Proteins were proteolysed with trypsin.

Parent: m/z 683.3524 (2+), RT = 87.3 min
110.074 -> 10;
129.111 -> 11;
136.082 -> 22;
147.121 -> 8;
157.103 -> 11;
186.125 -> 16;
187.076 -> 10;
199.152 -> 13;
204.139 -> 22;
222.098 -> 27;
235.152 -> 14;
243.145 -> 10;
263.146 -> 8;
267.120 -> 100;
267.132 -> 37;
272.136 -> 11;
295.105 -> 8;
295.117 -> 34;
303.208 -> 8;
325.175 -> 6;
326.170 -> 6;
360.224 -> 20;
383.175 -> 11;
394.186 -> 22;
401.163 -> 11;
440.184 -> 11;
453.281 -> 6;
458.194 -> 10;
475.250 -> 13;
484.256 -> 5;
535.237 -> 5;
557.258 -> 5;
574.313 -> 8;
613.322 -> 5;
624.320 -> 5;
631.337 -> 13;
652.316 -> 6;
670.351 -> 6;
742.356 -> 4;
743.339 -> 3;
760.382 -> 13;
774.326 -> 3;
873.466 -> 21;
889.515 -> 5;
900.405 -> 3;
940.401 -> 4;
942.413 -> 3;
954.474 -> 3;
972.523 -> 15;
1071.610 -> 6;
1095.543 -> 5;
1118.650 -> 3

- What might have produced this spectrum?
  * MYVVLEGVDGVGK, probability 0.99

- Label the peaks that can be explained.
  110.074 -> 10 ?;
129.111 -> 11 ?;
136.082 -> 22 ?;
147.121 -> 8 ?;
157.103 -> 11 ?;
186.125 -> 16 y2-H2O;
187.076 -> 10 ?;
199.152 -> 13 ?;
204.139 -> 22 y2;
222.098 -> 27 ?;
235.152 -> 14 ?;
243.145 -> 10 ?;
263.146 -> 8 ?;
267.120 -> 100 a2;
267.132 -> 37 ?;
272.136 -> 11 ?;
295.105 -> 8 b2;
295.117 -> 34 ?;
303.208 -> 8 y3;
325.175 -> 6 ?;
326.170 -> 6 ?;
360.224 -> 20 y4;
383.175 -> 11 ?;
394.186 -> 22 b3;
401.163 -> 11 internal EGVD;
440.184 -> 11 ?;
453.281 -> 6 ?;
458.194 -> 10 ?;
475.250 -> 13 y5;
484.256 -> 5 ?;
535.237 -> 5 ?;
557.258 -> 5 ?;
574.313 -> 8 y6;
613.322 -> 5 y7-H2O;
624.320 -> 5 ?;
631.337 -> 13 y7;
652.316 -> 6 ?;
670.351 -> 6 ?;
742.356 -> 4 y8-H2O;
743.339 -> 3 y8-NH3;
760.382 -> 13 y8;
774.326 -> 3 ?;
873.466 -> 21 y9;
889.515 -> 5 ?;
900.405 -> 3 ?;
940.401 -> 4 ?;
942.413 -> 3 ?;
954.474 -> 3 ?;
972.523 -> 15 y10;
1071.610 -> 6 y11;
1095.543 -> 5 ?;
1118.650 -> 3 ?

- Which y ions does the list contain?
  y2, y3, y4, y5, y6, y7, y8, y9, y10 and y11.

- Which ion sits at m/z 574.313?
  The peak at m/z 574.313 comes from y6, that is, the last 6 residues (VDGVGK), charge 1+.

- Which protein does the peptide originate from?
  Thymidylate kinase (tmk, A0AB36KFJ4, Helicobacter pylori), residues 1 to 13; it is shared, with other genes numbering 1.

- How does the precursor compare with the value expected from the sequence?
  The calculated m/z comes out at 683.3578, for an error of -7.9 ppm.